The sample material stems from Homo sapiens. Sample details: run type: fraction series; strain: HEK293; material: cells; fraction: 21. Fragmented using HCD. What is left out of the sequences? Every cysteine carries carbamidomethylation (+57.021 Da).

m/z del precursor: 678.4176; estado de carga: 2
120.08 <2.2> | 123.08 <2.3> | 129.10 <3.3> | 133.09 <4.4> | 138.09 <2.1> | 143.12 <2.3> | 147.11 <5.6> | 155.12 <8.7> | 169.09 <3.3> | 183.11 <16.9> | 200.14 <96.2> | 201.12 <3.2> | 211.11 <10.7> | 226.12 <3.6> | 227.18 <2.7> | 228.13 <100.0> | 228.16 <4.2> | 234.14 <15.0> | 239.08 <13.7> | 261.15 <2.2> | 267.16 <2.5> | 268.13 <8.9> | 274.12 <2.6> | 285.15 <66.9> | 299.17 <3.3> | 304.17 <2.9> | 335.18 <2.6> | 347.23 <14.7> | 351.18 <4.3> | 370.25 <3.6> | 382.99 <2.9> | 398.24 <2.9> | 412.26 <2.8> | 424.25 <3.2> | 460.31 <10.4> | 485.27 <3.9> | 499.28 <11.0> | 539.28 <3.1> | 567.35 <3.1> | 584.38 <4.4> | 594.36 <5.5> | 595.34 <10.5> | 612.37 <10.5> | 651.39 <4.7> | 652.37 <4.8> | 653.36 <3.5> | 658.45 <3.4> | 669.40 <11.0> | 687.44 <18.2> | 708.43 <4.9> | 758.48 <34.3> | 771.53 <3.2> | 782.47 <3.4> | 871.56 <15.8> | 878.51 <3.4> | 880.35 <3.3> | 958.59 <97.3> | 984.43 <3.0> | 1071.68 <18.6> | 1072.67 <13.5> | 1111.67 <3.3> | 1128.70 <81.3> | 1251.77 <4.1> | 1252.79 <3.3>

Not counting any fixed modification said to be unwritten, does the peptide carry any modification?
Nope.

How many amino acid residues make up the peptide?
13 amino acid residues.

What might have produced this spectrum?
NLGISLANLLLSK
Certainty: confident
Alternative assignments: -

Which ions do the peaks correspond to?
[(129.10, "y1-H2O"), (147.11, "y1"), (183.11, "int. IS-H2O"), (200.14, "a2"), (201.12, "int. IS"), (211.11, "b2-NH3"), (227.18, "int. LL"), (228.13, "b2"), (234.14, "y2"), (268.13, "b3-NH3"), (285.15, "b3"), (347.23, "y3"), (370.25, "a4"), (398.24, "b4"), (412.26, "int. LANL"), (460.31, "y4"), (485.27, "b5"), (669.40, "b7"), (687.44, "y6"), (758.48, "y7"), (871.56, "y8"), (878.51, "b9-H2O"), (958.59, "y9"), (1071.68, "y10"), (1111.67, "y11-NH3"), (1128.70, "y11")]

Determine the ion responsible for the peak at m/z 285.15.
What appears at m/z 285.15 is b3, namely the first 3 residues (NLG), charge 1+.

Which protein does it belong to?
Porphobilinogen deaminase (HMBS, P08397), residues 333 to 345.